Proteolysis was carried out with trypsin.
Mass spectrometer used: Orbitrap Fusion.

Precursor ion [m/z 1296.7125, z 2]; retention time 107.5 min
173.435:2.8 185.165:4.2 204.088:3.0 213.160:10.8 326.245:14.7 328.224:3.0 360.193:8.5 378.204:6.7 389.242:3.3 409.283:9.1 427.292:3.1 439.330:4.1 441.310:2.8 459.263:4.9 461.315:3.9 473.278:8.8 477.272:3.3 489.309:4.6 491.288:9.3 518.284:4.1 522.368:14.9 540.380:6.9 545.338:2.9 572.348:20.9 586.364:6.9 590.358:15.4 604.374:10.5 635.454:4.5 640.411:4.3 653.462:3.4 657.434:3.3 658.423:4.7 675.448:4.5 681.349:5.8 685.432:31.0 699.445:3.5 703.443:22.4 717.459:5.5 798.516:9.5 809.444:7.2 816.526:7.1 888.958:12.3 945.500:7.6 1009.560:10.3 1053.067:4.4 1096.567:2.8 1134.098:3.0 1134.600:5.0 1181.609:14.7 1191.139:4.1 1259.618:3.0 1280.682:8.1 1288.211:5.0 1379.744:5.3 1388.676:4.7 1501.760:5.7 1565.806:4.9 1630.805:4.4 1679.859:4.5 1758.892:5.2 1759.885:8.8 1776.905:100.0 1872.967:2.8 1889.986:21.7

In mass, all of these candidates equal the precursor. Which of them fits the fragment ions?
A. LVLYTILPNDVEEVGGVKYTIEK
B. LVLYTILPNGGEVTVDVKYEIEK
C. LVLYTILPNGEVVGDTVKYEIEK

It's C: LVLYTILPNGEVVGDTVKYEIEK.

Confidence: very strong
Peak assignments:
  389.242 y3
  518.284 y4
  681.349 y5
  809.444 y6
  1009.560 y8
  1181.609 y10
  1280.682 y11
  1379.744 y12
  1565.806 y14
  1679.859 y15
  1776.905 y16
  888.958 y16(2+)
  1889.986 y17
  945.500 y17(2+)
  1134.098 y20(2+)
  213.160 b2
  326.245 b3
  489.309 b4
  590.358 b5
  703.443 b6
  816.526 b7
  1758.892 y16-18
  1759.885 y16-17
  1872.967 y17-17
  572.348 b5-18
  685.432 b6-18
  798.516 b7-18
  185.165 a2
  461.315 a4
  675.448 a6
  1288.211 precursor-17(2+)
  328.224 internal-TIL
  360.193 internal-LYT-18
  378.204 internal-LYT
  477.272 internal-VLYT
  491.288 internal-LYTI
  1134.600 y20(2+) M+1